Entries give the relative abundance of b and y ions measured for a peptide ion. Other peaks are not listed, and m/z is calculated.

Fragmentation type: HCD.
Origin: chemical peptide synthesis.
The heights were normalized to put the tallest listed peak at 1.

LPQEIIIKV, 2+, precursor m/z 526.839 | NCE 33
118.086;0.034 [y1]
211.144;0.080 [b2]
246.181;0.384 [y2]
339.203;0.032 [b3]
359.265;0.107 [y3]
421.771;0.016 [y7++]
468.245;0.442 [b4]
470.297;1.000 [y8++]
472.349;0.066 [y4]
581.329;0.547 [b5]
585.433;0.063 [y5]
694.413;0.413 [b6]
714.476;0.121 [y6]
807.497;0.061 [b7]
842.535;0.172 [y7]
935.592;0.005 [b8]
939.587;0.129 [y8]

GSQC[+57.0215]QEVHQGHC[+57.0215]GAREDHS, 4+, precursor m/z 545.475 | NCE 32
106.050;0.049 [y1]
145.061;0.426 [b2]
243.109;0.325 [y2]
464.194;0.426 [y12+++]
466.188;0.110 [y8++]
497.216;0.324 [y13+++]
534.717;0.204 [y9++]
540.231;0.270 [y14+++]
563.228;0.425 [y10++]
582.917;0.118 [y15+++]
627.257;0.540 [y11++]
636.260;1.000 [y16+++]
643.279;0.085 [y5]
695.787;0.733 [y12++]
745.321;0.409 [y13++]
771.338;0.206 [y7]
809.842;0.446 [y14++]
873.872;0.116 [y15++]
931.369;0.277 [y8]

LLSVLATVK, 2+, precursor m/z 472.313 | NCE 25
147.113;0.009 [y1]
227.175;0.294 [b2]
246.181;0.008 [y2]
266.179;0.002 [y5++]
314.207;0.032 [b3]
315.713;0.001 [y6++]
347.229;0.021 [y3]
359.229;0.006 [y7++]
413.276;0.009 [b4]
415.771;0.017 [y8++]
418.266;0.038 [y4]
526.360;0.001 [b5]
531.350;0.101 [y5]
597.397;0.001 [b6]
630.419;0.065 [y6]
717.451;1.000 [y7]
830.535;0.096 [y8]

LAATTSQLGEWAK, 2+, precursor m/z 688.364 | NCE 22
147.113;0.264 [y1]
185.128;1.000 [b2]
218.150;0.224 [y2]
256.166;0.545 [b3]
357.213;0.286 [b4]
404.229;0.368 [y3]
458.261;0.135 [b5]
510.261;0.142 [y9++]
533.272;0.121 [y4]
545.293;0.090 [b6]
560.785;0.161 [y10++]
590.293;0.693 [y5]
596.304;0.808 [y11++]
631.822;0.235 [y12++]
673.352;0.492 [b7]
703.377;0.464 [y6]
786.436;0.280 [b8]
831.436;0.337 [y7]
918.468;0.948 [y8]
1019.516;0.856 [y9]
1120.563;0.598 [y10]
1191.600;0.591 [y11]
1229.616;0.102 [b12]
1262.638;0.148 [y12]

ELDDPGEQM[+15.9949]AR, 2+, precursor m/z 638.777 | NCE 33
175.119;0.145 [y1]
243.134;0.118 [b2]
246.156;0.060 [y2]
358.161;0.035 [b3]
393.191;0.085 [y3]
402.687;1.000 [y7++]
460.201;0.077 [y8++]
473.188;0.034 [b4]
521.250;0.210 [y4]
650.293;0.115 [y5]
707.314;0.255 [y6]
804.367;0.956 [y7]
919.394;0.143 [y8]
1034.421;0.191 [y9]

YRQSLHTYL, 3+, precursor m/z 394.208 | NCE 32
132.102;0.494 [y1]
268.135;0.021 [b4++]
320.172;0.105 [b2]
393.206;0.667 [b6++]
443.730;0.404 [b7++]
448.230;0.045 [b3]
535.262;0.162 [b4]
648.346;1.000 [b5]
785.405;0.110 [b6]